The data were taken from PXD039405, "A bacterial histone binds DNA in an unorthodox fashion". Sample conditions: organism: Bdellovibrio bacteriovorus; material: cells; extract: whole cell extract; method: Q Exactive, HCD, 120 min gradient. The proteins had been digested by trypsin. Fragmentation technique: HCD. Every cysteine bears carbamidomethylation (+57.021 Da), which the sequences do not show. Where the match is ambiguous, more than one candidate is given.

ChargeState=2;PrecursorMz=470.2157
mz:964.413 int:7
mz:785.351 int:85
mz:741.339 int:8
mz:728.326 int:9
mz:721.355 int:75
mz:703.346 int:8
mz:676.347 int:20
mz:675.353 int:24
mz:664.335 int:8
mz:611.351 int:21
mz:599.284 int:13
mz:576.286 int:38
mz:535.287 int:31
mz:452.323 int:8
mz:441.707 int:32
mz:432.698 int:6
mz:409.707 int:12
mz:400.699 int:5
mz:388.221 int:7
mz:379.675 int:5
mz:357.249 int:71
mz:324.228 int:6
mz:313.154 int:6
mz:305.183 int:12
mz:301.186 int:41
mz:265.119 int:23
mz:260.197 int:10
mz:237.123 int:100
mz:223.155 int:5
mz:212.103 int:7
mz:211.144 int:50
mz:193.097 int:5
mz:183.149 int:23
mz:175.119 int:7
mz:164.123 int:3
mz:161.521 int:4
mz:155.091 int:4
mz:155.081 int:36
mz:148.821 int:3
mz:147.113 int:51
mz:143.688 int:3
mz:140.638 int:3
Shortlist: {"GPGEFM[Oxidation]GTK": 0.99}
Modified residues: oxidation on M6; Formula: C40H62N10O14S; Calculated monoisotopic mass: 938.4168 Da; Bond coverage: 6 of 8; Source protein: ATP-dependent DNA helicase RecG (recG, Q6MKR1); Neutral mass: 938.417 Da
Fragment ions: {"y1": 147.113, "y3": 305.183, "y5": 599.284, "y6": 728.326, "y7": 785.351, "y8++": 441.707, "b2": 155.081, "b3": 212.103, "y4-CH4SO": 388.221, "y5-CH4SO": 535.287, "y7-CH4SO": 721.355, "y8-CH4SO++": 409.707, "y8-H2O++": 432.698}